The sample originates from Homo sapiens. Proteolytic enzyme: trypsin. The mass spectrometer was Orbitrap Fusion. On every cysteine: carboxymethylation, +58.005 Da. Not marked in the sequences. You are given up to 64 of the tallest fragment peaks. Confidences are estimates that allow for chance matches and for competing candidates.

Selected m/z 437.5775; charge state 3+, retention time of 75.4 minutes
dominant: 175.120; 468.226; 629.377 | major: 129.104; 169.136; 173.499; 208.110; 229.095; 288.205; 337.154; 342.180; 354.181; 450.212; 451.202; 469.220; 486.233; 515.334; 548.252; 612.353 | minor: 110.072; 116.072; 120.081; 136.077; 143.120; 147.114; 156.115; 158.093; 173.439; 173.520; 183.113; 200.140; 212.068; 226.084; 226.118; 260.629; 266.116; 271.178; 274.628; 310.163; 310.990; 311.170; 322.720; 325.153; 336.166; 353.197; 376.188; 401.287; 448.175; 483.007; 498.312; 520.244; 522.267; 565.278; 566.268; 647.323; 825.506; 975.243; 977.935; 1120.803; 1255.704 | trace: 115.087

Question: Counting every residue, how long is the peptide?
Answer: Number of residues: 11.

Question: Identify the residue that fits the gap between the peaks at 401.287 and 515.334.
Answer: A difference of 114.047 is observed; it matches asparagine (N), residue mass 114.043.

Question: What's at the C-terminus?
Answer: Arginine, i.e. R.

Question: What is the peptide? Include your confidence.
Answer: ENKNPVNNLIR [99%]

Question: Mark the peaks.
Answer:
| m/z | ion |
|---|---|
| 175.120 | y1 |
| 288.205 | y2 |
| 401.287 | y3 |
| 515.334 | y4 |
| 629.377 | y5 |
| 825.506 | y7 |
| 486.233 | b4 |
| 158.093 | y1-NH3 |
| 271.178 | y2-NH3 |
| 498.312 | y4-NH3 |
| 612.353 | y5-NH3 |
| 226.084 | b2-H2O |
| 354.181 | b3-H2O |
| 468.226 | b4-H2O |
| 565.278 | b5-H2O |
| 229.095 | int NN |
| 342.180 | int NNL |

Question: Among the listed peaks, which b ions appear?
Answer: b4.

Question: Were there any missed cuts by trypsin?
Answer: The chain stayed uncut after K3, which makes 1.

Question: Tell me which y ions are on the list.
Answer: y1, y2, y3, y4, y5 and y7.

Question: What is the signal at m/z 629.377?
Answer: m/z 629.377 represents y5, namely the last 5 residues (NNLIR), charge 1+.